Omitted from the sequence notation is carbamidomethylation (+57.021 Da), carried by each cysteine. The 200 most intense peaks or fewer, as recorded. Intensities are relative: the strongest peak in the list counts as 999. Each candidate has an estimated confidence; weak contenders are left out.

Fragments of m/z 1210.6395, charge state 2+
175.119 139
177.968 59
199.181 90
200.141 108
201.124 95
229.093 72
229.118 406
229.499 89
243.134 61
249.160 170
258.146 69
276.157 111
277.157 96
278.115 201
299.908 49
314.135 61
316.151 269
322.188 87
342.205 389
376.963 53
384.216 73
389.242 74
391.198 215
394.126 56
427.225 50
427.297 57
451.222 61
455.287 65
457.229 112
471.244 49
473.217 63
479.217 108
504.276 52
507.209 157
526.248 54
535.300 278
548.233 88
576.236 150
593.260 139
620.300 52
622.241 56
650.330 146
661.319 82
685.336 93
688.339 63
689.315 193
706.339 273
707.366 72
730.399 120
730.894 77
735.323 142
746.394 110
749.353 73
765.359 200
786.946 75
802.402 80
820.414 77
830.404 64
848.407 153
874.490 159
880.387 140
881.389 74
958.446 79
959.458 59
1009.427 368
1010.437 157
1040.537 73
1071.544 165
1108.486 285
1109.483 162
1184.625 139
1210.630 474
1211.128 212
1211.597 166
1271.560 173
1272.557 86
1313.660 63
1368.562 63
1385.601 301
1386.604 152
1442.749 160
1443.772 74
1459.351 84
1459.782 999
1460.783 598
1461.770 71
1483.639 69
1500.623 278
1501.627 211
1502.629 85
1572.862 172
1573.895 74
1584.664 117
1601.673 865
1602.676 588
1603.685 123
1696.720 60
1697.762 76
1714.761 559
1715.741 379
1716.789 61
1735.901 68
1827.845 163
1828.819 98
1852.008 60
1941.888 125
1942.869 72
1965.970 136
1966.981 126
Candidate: VELIDDYLPNNFIKDEIIEK, high
Modified residues: none
Backbone bonds with an ion: 10 of 19
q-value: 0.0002
Neutral mass: 2419.264 Da
Fragment annotation: 1459.782 y12, 1460.783 y12 13C, 1210.630 p++, 229.118 b2, 342.205 b3, 1211.128 p++ 13C, 1572.862 y13, 1442.749 y12-NH3, 874.490 y7, 507.209 int IDDY, 848.407 b7, 1965.970 y16, 1966.981 y16 13C, 730.399 y12++, 457.229 int LIDD, 276.157 y2, 746.394 y6, 201.124 a2, 685.336 b6, 730.894 y12++ 13C, 820.414 a7, 786.946 y13++, 389.242 y3, 1040.537 b9-H2O, 258.146 y2-H2O, 1735.901 y14, 455.287 b4, 830.404 b7-H2O, 473.217 int PNNF, 394.126 int DDY, 471.244 int ELID

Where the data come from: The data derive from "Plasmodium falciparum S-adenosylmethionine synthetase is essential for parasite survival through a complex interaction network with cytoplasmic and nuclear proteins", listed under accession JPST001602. Experimental condition: organism: Plasmodium falciparum; strain: NF54; extract: streptavidin pull-down of biotinylated proteins; method: nanoLC-MS/MS Orbitrap Exploris 480 DDA positive mode. Protease for the digest: trypsin. Spectra were acquired by HCD fragmentation.